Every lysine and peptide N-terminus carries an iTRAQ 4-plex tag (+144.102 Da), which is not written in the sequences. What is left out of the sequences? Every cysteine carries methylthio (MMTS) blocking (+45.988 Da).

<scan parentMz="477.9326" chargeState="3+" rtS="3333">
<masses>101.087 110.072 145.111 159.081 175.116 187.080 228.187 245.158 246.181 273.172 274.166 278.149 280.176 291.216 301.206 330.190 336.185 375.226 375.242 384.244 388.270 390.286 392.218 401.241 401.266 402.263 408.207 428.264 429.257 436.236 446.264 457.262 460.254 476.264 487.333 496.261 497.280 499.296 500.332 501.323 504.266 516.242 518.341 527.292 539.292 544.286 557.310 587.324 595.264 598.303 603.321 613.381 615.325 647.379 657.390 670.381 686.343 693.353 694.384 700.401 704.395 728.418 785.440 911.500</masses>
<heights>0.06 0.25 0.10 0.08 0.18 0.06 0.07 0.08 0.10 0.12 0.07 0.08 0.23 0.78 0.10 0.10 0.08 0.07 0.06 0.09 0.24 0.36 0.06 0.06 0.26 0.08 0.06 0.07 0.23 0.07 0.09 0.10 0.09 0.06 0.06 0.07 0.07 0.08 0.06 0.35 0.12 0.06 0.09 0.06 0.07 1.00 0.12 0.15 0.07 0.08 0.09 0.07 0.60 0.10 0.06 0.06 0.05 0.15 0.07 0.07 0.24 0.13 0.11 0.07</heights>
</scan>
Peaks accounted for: y1 291.22, y2 390.29, y3 518.34, y4 647.38, y5 704.40, b1 273.17, b2 330.19, b3 429.26, b4 544.29, b5 615.33, b6 728.42, b7 785.44, y3-18 500.33, y3-17 501.32, b5-17 598.30, a3 401.27, cleaved tag 145.11
Candidate: QGVDALGEQVK (0.99)
PTMs: only the fixed ones
Elemental formula: C56[13C]6H106N16[15N]2O20
Monoisotopic mass: 1430.7973 Da
Precursor error: -14.9 ppm
Share of listed intensity explained: 52%
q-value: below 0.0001
Organism: Acidithiobacillus ferrooxidans
Order taken from the database: none

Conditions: The biological source of the sample is Acidithiobacillus ferrooxidans ATCC 53993. Sample conditions: strain: ATCC 53993; material: cells; itraq mix: control (114), adapted to 100 mM CdSO4 (115), 60 min shock in 75 mM CdSO4 (116). The peptides come from proteins digested with trypsin. Analysis was carried out on TripleTOF 5600.